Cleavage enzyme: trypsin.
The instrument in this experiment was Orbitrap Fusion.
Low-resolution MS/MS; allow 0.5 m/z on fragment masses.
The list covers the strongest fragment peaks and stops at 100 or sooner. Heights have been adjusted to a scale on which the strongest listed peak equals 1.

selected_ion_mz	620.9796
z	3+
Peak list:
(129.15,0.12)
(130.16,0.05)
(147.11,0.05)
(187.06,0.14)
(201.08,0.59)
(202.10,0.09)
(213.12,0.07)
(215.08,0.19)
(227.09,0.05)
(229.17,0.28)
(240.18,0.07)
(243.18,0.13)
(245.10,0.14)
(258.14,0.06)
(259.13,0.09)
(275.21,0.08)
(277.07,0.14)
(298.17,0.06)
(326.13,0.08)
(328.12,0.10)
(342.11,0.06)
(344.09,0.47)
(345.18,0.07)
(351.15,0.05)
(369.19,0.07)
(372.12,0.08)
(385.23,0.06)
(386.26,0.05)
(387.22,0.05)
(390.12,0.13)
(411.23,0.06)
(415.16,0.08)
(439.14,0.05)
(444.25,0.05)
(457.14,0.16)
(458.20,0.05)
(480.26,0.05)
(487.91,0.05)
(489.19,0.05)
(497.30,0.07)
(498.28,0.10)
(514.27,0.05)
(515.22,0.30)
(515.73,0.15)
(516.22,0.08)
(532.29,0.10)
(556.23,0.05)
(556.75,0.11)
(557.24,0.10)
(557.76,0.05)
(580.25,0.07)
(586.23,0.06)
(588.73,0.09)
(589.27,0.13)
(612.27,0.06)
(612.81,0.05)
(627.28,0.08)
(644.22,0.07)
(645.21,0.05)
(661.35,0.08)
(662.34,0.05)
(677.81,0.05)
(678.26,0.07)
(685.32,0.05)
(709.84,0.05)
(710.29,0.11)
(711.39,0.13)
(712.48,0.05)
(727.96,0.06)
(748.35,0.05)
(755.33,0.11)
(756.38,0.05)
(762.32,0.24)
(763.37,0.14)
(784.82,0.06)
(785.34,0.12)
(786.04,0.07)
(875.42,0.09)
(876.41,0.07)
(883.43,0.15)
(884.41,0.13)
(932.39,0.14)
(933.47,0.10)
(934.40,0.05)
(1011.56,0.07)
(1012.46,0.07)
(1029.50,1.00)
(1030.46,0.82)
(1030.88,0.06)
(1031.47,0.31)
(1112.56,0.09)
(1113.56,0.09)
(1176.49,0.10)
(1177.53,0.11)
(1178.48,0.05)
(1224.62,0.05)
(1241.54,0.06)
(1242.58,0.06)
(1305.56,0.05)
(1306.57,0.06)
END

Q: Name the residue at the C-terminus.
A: K = lysine.

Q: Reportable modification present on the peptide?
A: Yes, list oxidation on M7.

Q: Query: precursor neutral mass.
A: By the relation M = (m/z − 1.00728) × 3, M is 1859.917 Da.

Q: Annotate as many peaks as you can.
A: 147.11 -> y1; 275.21 -> y2; 532.29 -> y4; 661.35 -> y5; 762.32 -> y6; 875.42 -> y7; 932.39 -> y8; 1029.50 -> y9; 515.73 -> y9++; 1176.49 -> y10; 589.27 -> y10++; 1305.56 -> y11; 710.29 -> y12++; 229.17 -> b2; 344.09 -> b3; 556.23 -> b5; 685.32 -> b6; 258.14 -> y2-NH3; 385.23 -> y3-H2O; 514.27 -> y4-H2O; 1012.46 -> y9-NH3; 326.13 -> b3-H2O; 784.82 -> b14-H2O++; 201.08 -> a2; 415.16 -> a4; 763.37 -> y6 isotope; 933.47 -> y8 isotope; 1030.46 -> y9 isotope

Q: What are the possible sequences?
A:
1. VEDVLEM[Oxidation]PGLTEEQKK (confidence 99%)